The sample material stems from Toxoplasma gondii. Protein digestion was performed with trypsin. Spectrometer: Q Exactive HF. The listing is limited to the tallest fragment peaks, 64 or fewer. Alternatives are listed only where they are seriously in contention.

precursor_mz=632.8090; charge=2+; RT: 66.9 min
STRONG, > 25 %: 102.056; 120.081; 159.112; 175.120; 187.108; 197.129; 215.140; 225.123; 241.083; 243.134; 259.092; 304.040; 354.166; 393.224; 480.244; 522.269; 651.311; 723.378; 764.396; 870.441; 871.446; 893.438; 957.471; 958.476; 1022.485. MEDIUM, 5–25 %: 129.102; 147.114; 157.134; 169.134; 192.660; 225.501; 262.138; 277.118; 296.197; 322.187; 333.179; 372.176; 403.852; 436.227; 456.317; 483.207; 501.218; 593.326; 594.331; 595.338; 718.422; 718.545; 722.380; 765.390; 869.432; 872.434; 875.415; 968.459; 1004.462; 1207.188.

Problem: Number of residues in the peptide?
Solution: It has 10 residues.

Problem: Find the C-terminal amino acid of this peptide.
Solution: Arginine, R.

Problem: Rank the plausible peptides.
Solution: ELEELEEAFR
How sure: very strong, 99%
Other possibilities: none

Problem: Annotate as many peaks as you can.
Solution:
m/z 102.056: a1+
m/z 120.081: Imm-F
m/z 175.120: y1+
m/z 215.140: a2+
m/z 225.123: b2-H2O+
m/z 241.083: int(EE-H2O)
m/z 243.134: b2+
m/z 259.092: int(EE)
m/z 322.187: y2+
m/z 354.166: b3-H2O+
m/z 372.176: b3+
m/z 393.224: y3+
m/z 483.207: b4-H2O+
m/z 501.218: b4+
m/z 522.269: y4+
m/z 651.311: y5+
m/z 764.396: y6+
m/z 875.415: y7-H2O+
m/z 893.438: y7+
m/z 1004.462: y8-H2O+
m/z 1022.485: y8+

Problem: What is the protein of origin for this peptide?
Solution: Alanine--tRNA ligase (TGME49_219540, S8EMZ1), residues 1084 to 1093.

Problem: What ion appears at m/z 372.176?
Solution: The peak at m/z 372.176 belongs to b3+, i.e. the first 3 residues (ELE), charge 1+.

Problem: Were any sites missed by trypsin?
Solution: Zero missed sites.

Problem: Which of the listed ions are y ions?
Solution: y1, y2, y3, y4, y5, y6, y7 and y8.